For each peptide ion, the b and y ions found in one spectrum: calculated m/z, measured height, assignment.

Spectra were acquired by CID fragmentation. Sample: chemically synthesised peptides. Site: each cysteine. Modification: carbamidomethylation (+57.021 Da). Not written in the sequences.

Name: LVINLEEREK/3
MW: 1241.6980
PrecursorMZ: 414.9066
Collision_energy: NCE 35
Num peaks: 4
213.160 8 b2
459.238 3 y7^2
515.780 100 y8^2
565.314 7 y9^2

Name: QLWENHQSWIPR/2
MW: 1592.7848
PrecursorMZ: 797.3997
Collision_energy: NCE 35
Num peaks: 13
272.172 100 y2
385.256 60 y3
571.335 40 y4
658.367 80 y5
676.828 80 y10^2
733.370 40 y11^2
786.426 60 y6
923.485 40 y7
1037.528 40 y8
1166.570 40 y9
1209.544 40 b9
1322.628 60 b10
1352.649 40 y10

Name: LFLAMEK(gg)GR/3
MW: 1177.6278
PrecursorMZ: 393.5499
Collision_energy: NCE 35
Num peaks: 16
175.119 1 y1
232.140 5 y2
237.643 1 y3^2
261.160 20 b2
302.164 1 y4^2
367.684 13 y5^2
374.244 13 b3
403.203 13 y6^2
445.281 4 b4
459.745 100 y7^2
474.278 6 y3
533.279 20 y8^2
576.321 1 b5
603.321 5 y4
734.361 4 y5
805.398 1 y6

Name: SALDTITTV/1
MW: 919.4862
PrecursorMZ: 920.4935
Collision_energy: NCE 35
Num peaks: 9
387.187 14 b4
433.266 1 y4
488.235 22 b5
534.313 5 y5
601.319 79 b6
649.340 7 y6
702.367 57 b7
762.424 10 y7
803.415 100 b8

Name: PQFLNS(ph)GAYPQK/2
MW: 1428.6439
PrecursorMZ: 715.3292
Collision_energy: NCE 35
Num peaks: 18
226.119 5 b2
372.224 21 y3
373.187 8 b3
472.697 2 y8^2
486.271 3 b4
535.287 11 y4
600.314 6 b5
602.774 4 y10^2
606.325 1 y5
663.346 7 y6
666.803 100 y11^2
830.344 2 y7
895.371 2 b8
944.387 5 y8
1057.471 3 y9
1058.434 7 b9
1204.540 8 y10
1283.546 1 b11

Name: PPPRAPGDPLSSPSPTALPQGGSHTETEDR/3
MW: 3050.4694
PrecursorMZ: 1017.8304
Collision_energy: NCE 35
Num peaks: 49
394.706 1 b8^2
448.267 2 b4
519.304 3 b5
520.236 5 y4
544.734 2 y10^2
649.279 3 y5
657.289 22 y12^2
673.378 1 b7
678.849 3 b14^2
713.831 5 y13^2
727.375 1 b15^2
749.350 3 y14^2
750.326 7 y6
777.899 4 b16^2
788.405 86 b8
799.874 4 y15^2
813.418 9 b17^2
848.400 12 y16^2
869.960 32 b18^2
885.458 1 b9
887.385 6 y7
918.486 3 b19^2
940.443 15 y18^2
974.417 8 y8
982.515 7 b20^2
983.959 4 y19^2
998.542 6 b10
1027.475 2 y20^2
1031.439 4 y9
1083.053 1 b23^2
1084.017 1 y21^2
1085.574 3 b11
1088.460 8 y10
1132.543 100 y22^2
1151.582 4 b24^2
1172.606 7 b12
1202.106 1 b25^2
1216.519 3 y11
1266.628 7 b26^2
1313.572 73 y12
1356.691 3 b14
1381.673 6 b28^2
1426.656 7 y13
1429.189 3 y28^2
1439.186 11 b29^2
1497.693 2 y14
1625.828 2 b17
1695.793 3 y16
1738.912 8 b18

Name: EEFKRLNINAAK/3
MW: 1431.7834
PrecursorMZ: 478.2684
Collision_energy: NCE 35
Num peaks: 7
147.113 8 y1
450.275 23 y8^2
459.246 15 b7^2
514.322 23 y9^2
587.856 100 y10^2
643.846 62 b11^2
652.378 31 y11^2

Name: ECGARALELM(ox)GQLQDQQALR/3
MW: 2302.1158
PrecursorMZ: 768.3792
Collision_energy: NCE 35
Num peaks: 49
244.153 4 y4^2
288.203 14 y2
290.081 1 b2
323.142 1 b6^2
359.240 21 y3
365.696 2 y6^2
379.684 2 b7^2
418.139 2 b4
429.725 8 y7^2
444.206 2 b8^2
486.267 13 y8^2
487.299 28 y4
500.748 8 b9^2
550.296 12 y9^2
574.240 25 b5
578.807 22 y10^2
602.776 12 b11^2
615.357 28 y5
645.277 12 b6
652.325 29 y11^2
666.805 25 b12^2
708.867 18 y12^2
723.347 100 b13^2
730.384 92 y6
758.361 28 b7
787.377 24 b14^2
829.930 4 y14^2
844.890 12 b15^2
858.443 91 y7
865.449 19 y15^2
887.404 22 b8
908.919 21 b16^2
943.499 5 y16^2
971.527 52 y8
972.949 31 b17^2
979.018 5 y17^2
1000.488 36 b9
1007.529 26 y18^2
1008.467 47 b18^2
1065.009 78 b19^2
1087.544 1 y19^2
1099.585 5 y9
1147.523 12 b10
1156.607 25 y10
1204.545 1 b11
1303.642 5 y11
1332.604 4 b12
1416.726 2 y12
1445.688 6 b13